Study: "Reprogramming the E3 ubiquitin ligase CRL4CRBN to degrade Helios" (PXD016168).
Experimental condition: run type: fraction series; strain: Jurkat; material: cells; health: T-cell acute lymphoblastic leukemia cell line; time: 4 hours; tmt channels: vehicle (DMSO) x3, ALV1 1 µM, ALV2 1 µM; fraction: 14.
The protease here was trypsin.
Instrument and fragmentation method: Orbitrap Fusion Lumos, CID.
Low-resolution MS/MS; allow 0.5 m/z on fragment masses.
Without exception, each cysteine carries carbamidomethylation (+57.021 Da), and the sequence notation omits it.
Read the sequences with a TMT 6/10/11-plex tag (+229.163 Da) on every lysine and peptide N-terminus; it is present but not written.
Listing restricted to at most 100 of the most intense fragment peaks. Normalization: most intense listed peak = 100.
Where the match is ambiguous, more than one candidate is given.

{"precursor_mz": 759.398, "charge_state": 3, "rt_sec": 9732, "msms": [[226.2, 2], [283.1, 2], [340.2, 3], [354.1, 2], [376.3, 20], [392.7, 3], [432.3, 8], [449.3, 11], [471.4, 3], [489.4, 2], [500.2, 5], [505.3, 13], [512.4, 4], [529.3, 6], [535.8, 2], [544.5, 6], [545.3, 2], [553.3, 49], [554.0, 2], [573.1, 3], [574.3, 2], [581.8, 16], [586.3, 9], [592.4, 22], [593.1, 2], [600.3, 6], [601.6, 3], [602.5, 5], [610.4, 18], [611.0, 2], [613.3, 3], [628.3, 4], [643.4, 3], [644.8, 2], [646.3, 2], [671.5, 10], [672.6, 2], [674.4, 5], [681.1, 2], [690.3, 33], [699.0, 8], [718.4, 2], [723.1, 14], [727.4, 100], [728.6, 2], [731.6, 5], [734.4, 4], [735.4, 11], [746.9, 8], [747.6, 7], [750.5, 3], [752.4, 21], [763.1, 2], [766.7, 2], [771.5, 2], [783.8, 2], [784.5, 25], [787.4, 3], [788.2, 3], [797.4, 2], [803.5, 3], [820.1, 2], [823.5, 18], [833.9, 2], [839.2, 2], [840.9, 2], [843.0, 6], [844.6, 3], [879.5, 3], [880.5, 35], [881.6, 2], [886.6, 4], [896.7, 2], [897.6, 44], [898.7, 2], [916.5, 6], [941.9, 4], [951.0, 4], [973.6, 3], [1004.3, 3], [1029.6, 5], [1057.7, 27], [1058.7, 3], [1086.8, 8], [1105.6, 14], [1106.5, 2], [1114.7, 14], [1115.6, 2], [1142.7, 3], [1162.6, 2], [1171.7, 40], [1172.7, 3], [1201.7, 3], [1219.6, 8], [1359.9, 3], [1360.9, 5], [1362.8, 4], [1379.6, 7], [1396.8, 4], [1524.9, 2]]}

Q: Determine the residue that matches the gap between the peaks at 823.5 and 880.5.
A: gap=57.0; residue=glycine (G); residue mass=57.0

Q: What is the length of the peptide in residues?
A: A total of 18 residues.

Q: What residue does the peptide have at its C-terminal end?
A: Lysine (K)

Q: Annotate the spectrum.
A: 376.3 y1, 505.3 y2, 592.4 y3, 752.4 y4, 823.5 y5, 880.5 y6, 1105.6 y8, 553.3 y8^2, 1162.6 y9, 581.8 y9^2, 1219.6 y10, 610.4 y10^2, 1379.6 y11, 690.3 y11^2, 746.9 y12^2, 803.5 y13^2, 471.4 b3, 600.3 b4, 671.5 b5, 784.5 b6, 897.6 b7, 449.3 b7^2, 1057.7 b8, 1114.7 b9, 1171.7 b10, 586.3 b10^2, 1396.8 b12, 699.0 b12^2, 727.4 b13^2, 1524.9 b14, 843.0 b15^2, 886.6 b16^2, 734.4 y4-H2O, 735.4 y4-NH3, 833.9 b15-H2O^2, 1029.6 a8, 672.6 b5+i, 881.6 y6+i, 898.7 b7+i, 1058.7 b8+i, 1106.5 y8+i, 1115.6 b9+i, 1172.7 b10+i

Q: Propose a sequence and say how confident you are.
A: GALEALLCGGPQGACSEK [99%]

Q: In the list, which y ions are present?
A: y1, y2, y3, y4, y5, y6, y8, y9, y10, y11, y12 and y13.

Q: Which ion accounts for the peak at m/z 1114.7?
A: The annotation at m/z 1114.7 is b9, which stands for the first 9 residues (GALEALLCG), charge 1+.

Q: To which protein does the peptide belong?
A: Marginal zone B- and B1-cell-specific protein (MZB1, Q8WU39), residues 164 to 181.

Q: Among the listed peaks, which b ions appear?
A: b3, b4, b5, b6, b7, b8, b9, b10, b12, b13, b14, b15 and b16.